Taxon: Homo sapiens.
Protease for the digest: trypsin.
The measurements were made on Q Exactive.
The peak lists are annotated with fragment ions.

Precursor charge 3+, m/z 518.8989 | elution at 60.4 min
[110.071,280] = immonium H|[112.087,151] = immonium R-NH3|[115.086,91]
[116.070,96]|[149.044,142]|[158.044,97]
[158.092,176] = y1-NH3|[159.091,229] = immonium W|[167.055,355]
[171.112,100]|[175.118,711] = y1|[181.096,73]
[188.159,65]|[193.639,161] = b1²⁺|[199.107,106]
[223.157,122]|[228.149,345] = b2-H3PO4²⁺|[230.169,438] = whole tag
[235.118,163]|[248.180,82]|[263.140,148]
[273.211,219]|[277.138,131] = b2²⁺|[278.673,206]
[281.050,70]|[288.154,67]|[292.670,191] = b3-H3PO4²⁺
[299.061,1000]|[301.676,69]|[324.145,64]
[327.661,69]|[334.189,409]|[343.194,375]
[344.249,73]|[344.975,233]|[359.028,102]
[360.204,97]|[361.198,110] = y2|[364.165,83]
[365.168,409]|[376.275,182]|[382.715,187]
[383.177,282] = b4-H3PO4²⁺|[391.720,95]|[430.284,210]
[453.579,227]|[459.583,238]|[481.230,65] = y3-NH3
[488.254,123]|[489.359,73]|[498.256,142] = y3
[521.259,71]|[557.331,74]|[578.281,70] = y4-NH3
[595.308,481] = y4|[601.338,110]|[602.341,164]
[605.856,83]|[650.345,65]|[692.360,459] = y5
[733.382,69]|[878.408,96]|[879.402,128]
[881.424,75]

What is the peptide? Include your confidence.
{"(+229.16)-RS(+79.97)ET(+79.97)PPHWR": 0.99}

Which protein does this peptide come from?
Peptidyl-prolyl cis-trans isomerase G (PPIG, Q13427), residues 355 to 363.